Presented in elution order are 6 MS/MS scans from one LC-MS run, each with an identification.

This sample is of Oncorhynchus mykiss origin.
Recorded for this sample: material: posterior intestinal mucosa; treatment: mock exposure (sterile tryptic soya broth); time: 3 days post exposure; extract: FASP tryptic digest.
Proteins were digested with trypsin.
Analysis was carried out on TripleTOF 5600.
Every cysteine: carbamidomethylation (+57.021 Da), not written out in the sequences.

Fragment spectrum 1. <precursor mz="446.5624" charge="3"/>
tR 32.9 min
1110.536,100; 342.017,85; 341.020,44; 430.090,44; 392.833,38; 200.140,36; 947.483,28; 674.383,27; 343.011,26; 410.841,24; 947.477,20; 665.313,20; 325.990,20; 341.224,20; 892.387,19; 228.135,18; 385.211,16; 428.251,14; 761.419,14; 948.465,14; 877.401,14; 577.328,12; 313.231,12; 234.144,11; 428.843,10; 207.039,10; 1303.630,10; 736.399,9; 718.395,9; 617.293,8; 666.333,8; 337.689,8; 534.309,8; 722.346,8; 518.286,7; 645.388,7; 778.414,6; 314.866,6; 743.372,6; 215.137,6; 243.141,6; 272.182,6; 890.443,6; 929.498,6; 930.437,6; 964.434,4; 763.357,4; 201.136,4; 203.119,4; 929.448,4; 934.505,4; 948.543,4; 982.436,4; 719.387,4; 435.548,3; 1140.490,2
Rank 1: NIYGEELRESK
Confidence in the match: 0.95
Theoretical neutral mass: 1336.6623 Da
Precursor error: +2.3 ppm
Cleavages seen: 5 of 10
Observed mass: 1336.665 Da
Labelled peaks: a2 = 200.14, b2 = 228.14, y2 = 234.14, y6 = 761.42, y7 = 890.44, y8-17 = 930.44, y8 = 947.48, y9 = 1110.54

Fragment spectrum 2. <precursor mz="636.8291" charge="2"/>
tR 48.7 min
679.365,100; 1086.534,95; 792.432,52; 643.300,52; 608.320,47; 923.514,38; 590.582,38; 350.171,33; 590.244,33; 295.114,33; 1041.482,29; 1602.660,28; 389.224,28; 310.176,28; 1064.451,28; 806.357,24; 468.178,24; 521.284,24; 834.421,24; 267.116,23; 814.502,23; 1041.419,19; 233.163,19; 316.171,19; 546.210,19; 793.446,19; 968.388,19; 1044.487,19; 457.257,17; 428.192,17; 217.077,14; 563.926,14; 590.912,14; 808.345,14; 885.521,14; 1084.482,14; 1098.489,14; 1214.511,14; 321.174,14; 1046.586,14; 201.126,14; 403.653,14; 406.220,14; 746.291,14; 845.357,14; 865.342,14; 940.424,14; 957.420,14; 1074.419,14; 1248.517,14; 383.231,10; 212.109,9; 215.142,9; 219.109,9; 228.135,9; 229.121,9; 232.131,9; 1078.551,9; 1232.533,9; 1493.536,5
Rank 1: SVYMLASTVSSK
Confidence in the match: 0.99
Theoretical neutral mass: 1271.6431 Da
Precursor error: +0.4 ppm
Cleavages seen: 7 of 11
Observed mass: 1271.644 Da
Labelled peaks: y3 = 321.17, b3 = 350.17, y5 = 521.28, y6 = 608.32, y7 = 679.37, y8 = 792.43, y10 = 1086.53

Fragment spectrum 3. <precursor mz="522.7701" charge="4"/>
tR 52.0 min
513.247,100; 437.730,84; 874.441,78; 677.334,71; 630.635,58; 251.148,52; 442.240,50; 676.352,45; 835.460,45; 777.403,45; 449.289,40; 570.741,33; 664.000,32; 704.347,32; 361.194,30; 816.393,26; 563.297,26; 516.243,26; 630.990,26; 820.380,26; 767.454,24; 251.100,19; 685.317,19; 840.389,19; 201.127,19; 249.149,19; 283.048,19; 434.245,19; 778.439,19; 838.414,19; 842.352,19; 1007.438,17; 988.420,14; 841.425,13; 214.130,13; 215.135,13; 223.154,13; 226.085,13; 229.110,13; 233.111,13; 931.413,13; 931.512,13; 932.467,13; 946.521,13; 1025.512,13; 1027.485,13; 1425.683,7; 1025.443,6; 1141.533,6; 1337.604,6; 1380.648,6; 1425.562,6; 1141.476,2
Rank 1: VVIHLTDGLDGQYNEMKR
Confidence in the match: 0.90
Theoretical neutral mass: 2087.0470 Da
Precursor error: +2.1 ppm
Cleavages seen: 9 of 17
Observed mass: 2087.051 Da
Labelled peaks: y3 = 434.25, b4 = 449.29, y8^2 = 513.25, y4 = 563.30, y16^3 = 630.64, y5 = 677.33, b7 = 778.44, y14^2 = 820.38, b8 = 835.46, y6 = 840.39

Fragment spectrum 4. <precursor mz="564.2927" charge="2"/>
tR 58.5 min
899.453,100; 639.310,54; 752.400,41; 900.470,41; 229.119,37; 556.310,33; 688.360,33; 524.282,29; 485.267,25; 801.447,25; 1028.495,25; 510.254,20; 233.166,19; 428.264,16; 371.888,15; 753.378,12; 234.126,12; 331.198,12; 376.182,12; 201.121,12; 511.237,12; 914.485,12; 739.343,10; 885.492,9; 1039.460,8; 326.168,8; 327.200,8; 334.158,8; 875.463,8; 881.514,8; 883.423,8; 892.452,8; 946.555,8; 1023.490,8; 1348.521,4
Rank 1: VEFLDYSVR
Confidence in the match: 0.99
Theoretical neutral mass: 1126.5659 Da
Precursor error: +4.4 ppm
Cleavages seen: 5 of 8
Observed mass: 1126.571 Da
Labelled peaks: a2 = 201.12, b2 = 229.12, b3 = 376.18, y4 = 524.28, y5 = 639.31, y6 = 752.40, y7 = 899.45, y8 = 1028.50

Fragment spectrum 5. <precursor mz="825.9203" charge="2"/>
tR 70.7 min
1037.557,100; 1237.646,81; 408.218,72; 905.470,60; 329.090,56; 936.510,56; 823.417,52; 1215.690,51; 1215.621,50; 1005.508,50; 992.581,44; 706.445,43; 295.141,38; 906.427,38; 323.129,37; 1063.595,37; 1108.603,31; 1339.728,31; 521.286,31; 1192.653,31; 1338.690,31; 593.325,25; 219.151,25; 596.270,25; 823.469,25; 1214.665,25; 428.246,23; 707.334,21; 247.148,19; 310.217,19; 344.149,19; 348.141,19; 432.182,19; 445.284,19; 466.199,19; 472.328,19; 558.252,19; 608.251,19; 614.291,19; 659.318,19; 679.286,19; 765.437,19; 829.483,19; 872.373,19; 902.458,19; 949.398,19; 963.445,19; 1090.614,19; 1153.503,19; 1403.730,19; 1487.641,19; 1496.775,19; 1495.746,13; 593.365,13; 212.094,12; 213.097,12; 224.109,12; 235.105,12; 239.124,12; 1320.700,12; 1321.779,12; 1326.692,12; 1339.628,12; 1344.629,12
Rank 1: GPGTTEATLTEIFASR
Confidence in the match: 0.90
Theoretical neutral mass: 1649.8261 Da
Precursor error: -0.0 ppm
Cleavages seen: 7 of 15
Observed mass: 1649.826 Da
Labelled peaks: b4-18 = 295.14, b7-18 = 596.27, y7 = 823.42, y8 = 936.51, y9 = 1037.56, y10 = 1108.60, y11 = 1237.65, y12-18 = 1320.70, y12 = 1338.69, y14 = 1496.78

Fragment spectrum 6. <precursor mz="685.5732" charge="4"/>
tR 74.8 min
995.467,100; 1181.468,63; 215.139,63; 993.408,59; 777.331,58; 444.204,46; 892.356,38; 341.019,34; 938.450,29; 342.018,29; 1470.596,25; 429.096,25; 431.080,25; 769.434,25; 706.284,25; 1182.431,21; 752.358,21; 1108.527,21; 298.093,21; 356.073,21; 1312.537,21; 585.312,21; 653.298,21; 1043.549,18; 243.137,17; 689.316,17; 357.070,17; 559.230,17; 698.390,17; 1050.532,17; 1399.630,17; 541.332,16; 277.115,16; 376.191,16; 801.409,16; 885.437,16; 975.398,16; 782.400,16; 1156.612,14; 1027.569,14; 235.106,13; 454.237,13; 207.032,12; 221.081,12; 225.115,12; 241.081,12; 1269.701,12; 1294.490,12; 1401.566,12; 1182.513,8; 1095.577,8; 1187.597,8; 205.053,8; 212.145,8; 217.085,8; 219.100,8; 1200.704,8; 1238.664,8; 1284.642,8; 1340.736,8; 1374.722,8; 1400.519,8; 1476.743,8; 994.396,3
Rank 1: LEESLDLKDLLASMGMTDAFDHCK
Confidence in the match: 0.90
Theoretical neutral mass: 2738.2601 Da
Precursor error: +1.3 ppm
Cleavages seen: 11 of 23
Observed mass: 2738.264 Da
Labelled peaks: a2 = 215.14, b2 = 243.14, y3 = 444.20, y4 = 559.23, y6 = 777.33, b7-18 = 782.40, y7 = 892.36, y8-18 = 975.40, y8 = 993.41, b10 = 1156.61, y10 = 1181.47, b11 = 1269.70, y11-18 = 1294.49, y11 = 1312.54, b12 = 1340.74, y13 = 1470.60